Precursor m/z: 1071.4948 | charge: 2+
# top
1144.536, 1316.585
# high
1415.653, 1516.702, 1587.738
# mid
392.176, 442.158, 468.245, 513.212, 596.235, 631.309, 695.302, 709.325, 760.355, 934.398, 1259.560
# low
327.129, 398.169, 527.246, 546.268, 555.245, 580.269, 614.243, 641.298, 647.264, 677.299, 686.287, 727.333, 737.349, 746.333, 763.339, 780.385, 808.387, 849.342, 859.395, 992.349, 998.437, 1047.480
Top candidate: IDYYATVGDPLC(pam)EYSYAK
Posterior probability: 90%
Modifications: propionamide on C12
Calculated mass: 2140.9663 Da
Cleavages seen: 11 of 17
Species: Arabidopsis thaliana
Measured neutral mass: 2140.975 Da
Order not shown by the fragments: I1-Y4, S15-K18
Ions assigned:
internal YYA: 398.17
internal DYY: 442.16
y4: 468.25
a4: 527.25
b4: 555.25
y5: 631.31
internal PLC(pam)EY: 677.30
b6-H2O: 709.33
b6: 727.33
y6: 760.36
b7-H2O: 808.39
y7: 934.40
y8: 1047.48
y9: 1144.54
y10: 1259.56
y11: 1316.59
y12: 1415.65
y13: 1516.70
y14: 1587.74

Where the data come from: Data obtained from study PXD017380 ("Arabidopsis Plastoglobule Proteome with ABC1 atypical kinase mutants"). Source organism: Arabidopsis thaliana. Sample conditions: strain: Col-0; time: 2.5 weeks growth; medium: soil, 16 hour photoperiod. Cleavage enzyme: trypsin. Acquired on Q Exactive.